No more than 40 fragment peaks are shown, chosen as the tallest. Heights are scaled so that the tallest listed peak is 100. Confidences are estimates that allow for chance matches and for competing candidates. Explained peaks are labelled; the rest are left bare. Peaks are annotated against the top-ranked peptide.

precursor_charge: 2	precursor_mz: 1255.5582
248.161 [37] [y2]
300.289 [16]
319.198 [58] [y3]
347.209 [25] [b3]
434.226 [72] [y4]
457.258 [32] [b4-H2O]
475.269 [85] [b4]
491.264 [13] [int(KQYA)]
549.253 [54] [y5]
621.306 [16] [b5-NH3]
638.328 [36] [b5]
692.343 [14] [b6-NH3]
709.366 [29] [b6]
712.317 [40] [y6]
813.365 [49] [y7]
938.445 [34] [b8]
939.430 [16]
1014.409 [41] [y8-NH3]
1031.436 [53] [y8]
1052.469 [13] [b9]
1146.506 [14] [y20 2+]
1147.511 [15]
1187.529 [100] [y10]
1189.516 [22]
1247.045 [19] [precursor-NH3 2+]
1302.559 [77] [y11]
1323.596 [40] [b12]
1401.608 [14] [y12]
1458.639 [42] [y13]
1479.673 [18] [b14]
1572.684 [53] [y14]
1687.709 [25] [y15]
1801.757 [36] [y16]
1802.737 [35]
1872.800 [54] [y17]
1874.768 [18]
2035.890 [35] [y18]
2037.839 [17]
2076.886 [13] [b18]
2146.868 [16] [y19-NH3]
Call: AFKQYANDNGVDGVW[+31.9898]TYDDATK (90%)
Formula: C110H156N28O40 | Error: -0.6 ppm | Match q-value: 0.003 | Source protein: Immunoglobulin G-binding protein G (spg, P06654) | Position in protein: 325-346 | Species: Streptococcus sp.

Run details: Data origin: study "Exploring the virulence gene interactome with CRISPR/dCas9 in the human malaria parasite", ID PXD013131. The sample material stems from Plasmodium falciparum 3D7. Experimental condition: strain: 3D7. Digested with trypsin. Note that the data were acquired on Q Exactive HF-X with HCD fragmentation.